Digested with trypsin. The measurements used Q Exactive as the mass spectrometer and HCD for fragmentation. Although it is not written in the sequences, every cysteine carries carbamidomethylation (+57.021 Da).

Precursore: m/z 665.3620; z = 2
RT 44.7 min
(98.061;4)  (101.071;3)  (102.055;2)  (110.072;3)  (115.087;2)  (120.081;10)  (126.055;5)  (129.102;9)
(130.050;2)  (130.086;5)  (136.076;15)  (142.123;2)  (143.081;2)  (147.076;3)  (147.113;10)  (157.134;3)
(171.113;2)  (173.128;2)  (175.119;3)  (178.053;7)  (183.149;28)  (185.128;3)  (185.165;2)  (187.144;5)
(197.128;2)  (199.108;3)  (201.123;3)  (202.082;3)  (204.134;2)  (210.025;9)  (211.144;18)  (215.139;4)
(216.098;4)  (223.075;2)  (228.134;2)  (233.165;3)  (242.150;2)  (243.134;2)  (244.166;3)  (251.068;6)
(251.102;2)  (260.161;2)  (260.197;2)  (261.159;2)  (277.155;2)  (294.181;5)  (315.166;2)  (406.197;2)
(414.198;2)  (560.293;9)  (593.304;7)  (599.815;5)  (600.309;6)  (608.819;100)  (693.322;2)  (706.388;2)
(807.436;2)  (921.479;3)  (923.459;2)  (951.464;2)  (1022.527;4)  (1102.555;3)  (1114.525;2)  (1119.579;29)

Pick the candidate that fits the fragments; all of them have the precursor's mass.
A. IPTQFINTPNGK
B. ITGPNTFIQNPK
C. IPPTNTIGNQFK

Candidate C, IPPTNTIGNQFK. b and y ions matched: 6 for A, 4 for B and 11 for C.

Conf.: 0.99
Assignments: 101.071: immonium Q; 120.081: immonium F; 129.102: y1-H2O; 130.086: y1-NH3; 147.113: y1; 171.113: internal IG; 183.149: a2; 187.144: internal TI-CO; 197.128: internal TI-H2O; 199.108: internal PT; 211.144: b2; 215.139: internal TI; 216.098: internal TN; 277.155: y2-NH3; 294.181: y2; 414.198: internal PTNT; 560.293: y10²⁺; 593.304: y5; 599.815: y11-H2O²⁺; 600.309: y11-NH3²⁺; 608.819: y11²⁺; 706.388: y6; 807.436: y7; 921.479: y8; 1022.527: y9; 1102.555: y10-NH3; 1119.579: y10